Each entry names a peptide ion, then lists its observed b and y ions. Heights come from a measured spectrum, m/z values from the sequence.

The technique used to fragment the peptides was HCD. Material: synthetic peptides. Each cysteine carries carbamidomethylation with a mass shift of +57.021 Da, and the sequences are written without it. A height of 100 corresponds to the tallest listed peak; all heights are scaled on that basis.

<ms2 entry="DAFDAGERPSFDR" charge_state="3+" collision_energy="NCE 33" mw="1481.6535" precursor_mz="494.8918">
<mz>175.1190 187.0713 219.1108 290.1459 311.1532 334.1397 389.2037 437.2143 449.1667 453.7250 482.2358 517.7543 520.2038 524.2463 575.2678 621.2991 648.8020 684.3206</mz>
<rel>33 20 1 1 1 3 9 1 1 2 24 100 1 1 77 22 63 2</rel>
<label>"y1" "b2" "y3(2+)" "y2" "y5(2+)" "b3" "y6(2+)" "y3" "b4" "y7(2+)" "y8(2+)" "y9(2+)" "b5" "y4" "y10(2+)" "y5" "y11(2+)" "y12(2+)"</label>
</ms2>

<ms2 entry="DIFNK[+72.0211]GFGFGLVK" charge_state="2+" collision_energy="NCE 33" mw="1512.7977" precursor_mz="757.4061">
<mz>147.1128 229.1183 246.1812 376.1867 384.2262 416.2867 512.7949 620.3766 690.3457 767.4450 824.4665 1024.5826 1138.6255 1285.6940</mz>
<rel>63 61 26 14 18 25 15 50 10 23 100 77 21 27</rel>
<label>"y1" "b2" "y2" "b3" "y7(2+)" "y4" "y9(2+)" "y6" "b5" "y7" "y8" "y9" "y10" "y11"</label>
</ms2>

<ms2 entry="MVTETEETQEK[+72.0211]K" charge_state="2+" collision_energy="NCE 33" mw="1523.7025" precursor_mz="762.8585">
<mz>147.1128 231.1162 332.1638 347.2289 476.2715 604.3301 705.3777 834.4203 963.4630 1064.5106 1193.5532 1294.6008</mz>
<rel>62 64 22 48 33 23 49 52 36 86 44 100</rel>
<label>"y1" "b2" "b3" "y2" "y3" "y4" "y5" "y6" "y7" "y8" "y9" "y10"</label>
</ms2>

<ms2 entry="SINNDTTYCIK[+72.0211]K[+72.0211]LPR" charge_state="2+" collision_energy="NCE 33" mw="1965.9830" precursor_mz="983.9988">
<mz>175.1190 201.1234 272.1717 315.1663 385.2558 544.2361 585.3719 645.2839 785.4880 898.5720</mz>
<rel>37 27 100 11 59 6 45 4 65 38</rel>
<label>"y1" "b2" "y2" "b3" "y3" "b5" "y4" "b6" "y5" "y6"</label>
</ms2>

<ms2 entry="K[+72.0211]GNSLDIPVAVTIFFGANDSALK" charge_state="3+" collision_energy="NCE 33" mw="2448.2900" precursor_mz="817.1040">
<mz>147.1128 258.1448 260.1969 267.1501 331.2340 372.1878 400.7111 418.2660 449.2375 459.2198 498.7717 533.2930 534.2902 572.3038 583.8244 634.3483 647.3359 687.3308 718.3730 775.3945 800.4149 922.4629 996.5360 1067.5731 1069.5312 1182.6154 1267.6892 1283.6631 1382.7314 1453.7686</mz>
<rel>26 7 17 10 9 12 6 27 42 7 20 9 20 8 8 11 19 34 21 85 76 84 30 28 100 29 6 27 7 6</rel>
<label>"y1" "b2" "y2" "y5(2+)" "y3" "b3" "b7(2+)" "y4" "b8(2+)" "b4" "b9(2+)" "y5" "b10(2+)" "b5" "b11(2+)" "b12(2+)" "y6" "b6" "y7" "y8" "b7" "y9" "b9" "b10" "y10" "y11" "b12" "y12" "y13" "y14"</label>
</ms2>

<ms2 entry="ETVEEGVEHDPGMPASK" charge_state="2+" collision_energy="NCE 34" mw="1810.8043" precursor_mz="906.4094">
<mz>147.1128 231.0975 234.1448 330.1660 459.2086 645.2726 744.3410 873.3836</mz>
<rel>39 51 61 100 13 15 9 6</rel>
<label>"y1" "b2" "y2" "b3" "b4" "b6" "b7" "b8"</label>
</ms2>

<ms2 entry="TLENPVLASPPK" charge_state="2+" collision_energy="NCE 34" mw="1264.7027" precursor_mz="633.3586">
<mz>147.1128 215.1390 244.1656 341.2183 344.1816 404.7500 428.2504 458.2245 499.2875 612.3715 711.4399 808.4927 922.5356 1051.5782</mz>
<rel>38 52 14 100 14 14 33 5 17 22 8 60 29 34</rel>
<label>"y1" "b2" "y2" "y3" "b3" "y8(2+)" "y4" "b4" "y5" "y6" "y7" "y8" "y9" "y10"</label>
</ms2>

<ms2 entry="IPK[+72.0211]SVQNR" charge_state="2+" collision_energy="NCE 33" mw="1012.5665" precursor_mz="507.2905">
<mz>175.1190 211.1441 289.1619 402.2221 411.2602 450.7485 498.2922 603.3209 725.4192 803.4370 900.4897</mz>
<rel>5 2 3 1 4 100 1 19 1 23 17</rel>
<label>"y1" "b2" "y2" "y6(2+)" "b3" "y7(2+)" "b4" "y5" "b6" "y6" "y7"</label>
</ms2>

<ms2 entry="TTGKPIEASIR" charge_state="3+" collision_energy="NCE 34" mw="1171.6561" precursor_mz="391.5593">
<mz>175.1190 188.1212 203.1026 223.6397 288.2030 375.2350 388.2191 393.2294 446.2722 457.2769 485.2718 485.7876 536.3115 575.3148 598.3559 688.3988 727.3985 785.4516 913.5466</mz>
<rel>23 1 7 1 5 18 1 13 39 2 1 1 1 49 1 22 1 100 1</rel>
<label>"y1" "y3(2+)" "b2" "y4(2+)" "y2" "y3" "b4" "y7(2+)" "y4" "y8(2+)" "b5" "y9(2+)" "y10(2+)" "y5" "b6" "y6" "b7" "y7" "y8"</label>
</ms2>

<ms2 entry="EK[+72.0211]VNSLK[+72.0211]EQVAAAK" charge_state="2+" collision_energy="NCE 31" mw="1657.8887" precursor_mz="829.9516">
<mz>147.1128 218.1499 289.1870 330.1660 360.2242 429.2344 458.7585 459.2926 515.3006 543.2773 587.3511 615.8381 630.3093 685.8618 716.3937 743.3934 916.5098 943.5095 1029.5939 1116.6259 1230.6688 1329.7373 1441.7533</mz>
<rel>31 23 21 100 31 32 3 28 13 13 22 2 5 3 36 6 35 2 21 44 58 33 1</rel>
<label>"y1" "y2" "y3" "b2" "y4" "b3" "y8(2+)" "y5" "y9(2+)" "b4" "y6" "y11(2+)" "b5" "b11(2+)" "y7" "b6" "y8" "b7" "y9" "y10" "y11" "y12" "b12"</label>
</ms2>